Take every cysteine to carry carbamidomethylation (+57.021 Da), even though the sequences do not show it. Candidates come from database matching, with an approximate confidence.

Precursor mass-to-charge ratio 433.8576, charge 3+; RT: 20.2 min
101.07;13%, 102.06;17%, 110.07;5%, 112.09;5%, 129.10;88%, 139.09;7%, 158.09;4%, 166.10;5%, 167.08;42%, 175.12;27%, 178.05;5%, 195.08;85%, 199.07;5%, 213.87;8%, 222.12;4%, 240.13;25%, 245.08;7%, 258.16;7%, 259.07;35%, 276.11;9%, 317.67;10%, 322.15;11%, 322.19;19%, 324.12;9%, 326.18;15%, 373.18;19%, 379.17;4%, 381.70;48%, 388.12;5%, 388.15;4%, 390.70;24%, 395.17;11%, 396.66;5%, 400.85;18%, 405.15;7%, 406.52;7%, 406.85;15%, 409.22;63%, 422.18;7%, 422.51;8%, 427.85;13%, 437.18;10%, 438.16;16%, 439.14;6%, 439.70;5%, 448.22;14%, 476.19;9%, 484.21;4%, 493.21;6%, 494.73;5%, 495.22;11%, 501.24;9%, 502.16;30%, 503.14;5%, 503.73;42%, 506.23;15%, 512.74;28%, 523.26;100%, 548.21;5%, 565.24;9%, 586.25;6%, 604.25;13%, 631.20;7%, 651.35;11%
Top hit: QM(ox)EDEKNSFR - very high
Modifications: oxidation on M2
Elemental formula: C52H82N16O21S
Precursor mass error: -4.0 ppm
Taxon: Mus musculus
What each peak is: 101.07 -> a1+ | 102.06 -> imm E | 112.09 -> imm R-NH3 | 158.09 -> y1-NH3+ | 175.12 -> y1+ | 245.08 -> int ED | 259.07 -> b2-NH3+ | 317.67 -> y5-NH3++ | 322.19 -> y2+ | 326.18 -> y5++ | 381.70 -> y6-H2O++ | 388.12 -> b3-NH3+ | 390.70 -> y6++ | 409.22 -> y3+ | 427.85 -> prec-H2O+++ | 439.70 -> y7-NH3++ | 448.22 -> y7++ | 502.16 -> b4-H2O+ | 503.14 -> b4-NH3+ | 503.73 -> y8-H2O++ | 506.23 -> y4-NH3+ | 512.74 -> y8++ | 523.26 -> y4+ | 586.25 -> y9++ | 631.20 -> b5-H2O+ | 651.35 -> y5+

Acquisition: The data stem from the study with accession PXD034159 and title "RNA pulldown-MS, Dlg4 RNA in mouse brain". The sample was sourced from Mus musculus. Experimental condition: material: brain lysate; extract: RNA pulldown eluate (biotin elution). Cleavage enzyme: trypsin. The mass spectrometer was Q Exactive HF.